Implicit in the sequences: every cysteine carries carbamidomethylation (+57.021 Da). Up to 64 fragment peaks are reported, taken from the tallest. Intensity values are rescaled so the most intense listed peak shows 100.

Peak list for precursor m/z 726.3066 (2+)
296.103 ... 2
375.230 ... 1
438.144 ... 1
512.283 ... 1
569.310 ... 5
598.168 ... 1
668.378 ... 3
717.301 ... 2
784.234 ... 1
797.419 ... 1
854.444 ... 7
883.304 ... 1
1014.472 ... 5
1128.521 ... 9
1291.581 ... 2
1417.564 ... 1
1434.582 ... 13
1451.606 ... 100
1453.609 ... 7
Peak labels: y3 +LSR at 375.230; y4 +H at 512.283; y5 +G at 569.310; y6 +V at 668.378; y7 +E at 797.419; y8 +G at 854.444; y9 +C at 1014.472; y10 +N at 1128.521; y11 +Y at 1291.581; b3 +CYN at 438.144; b4 +C at 598.168; b6 +GE at 784.234; b7 +V at 883.304; a2 at 296.103; precursor-H2O²⁺ at 717.301; precursor at 1451.606
Peptide call: CYNCGEVGHLSR - confident, 99%
Formula: C58H90N20O20S2
Calculated monoisotopic mass: 1450.6082 Da
Precursor mass error: -6.6 ppm
Bond coverage: 9 of 11
Measured neutral mass: 1450.599 Da
Order not shown by the fragments: L10-R12

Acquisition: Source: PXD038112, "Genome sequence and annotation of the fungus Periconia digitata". The sample is from Periconia digitata. Sample conditions: strain: Y3 (CNCM I-4278); material: mycelium. The proteins underwent trypsin digestion. Recorded on timsTOF Pro.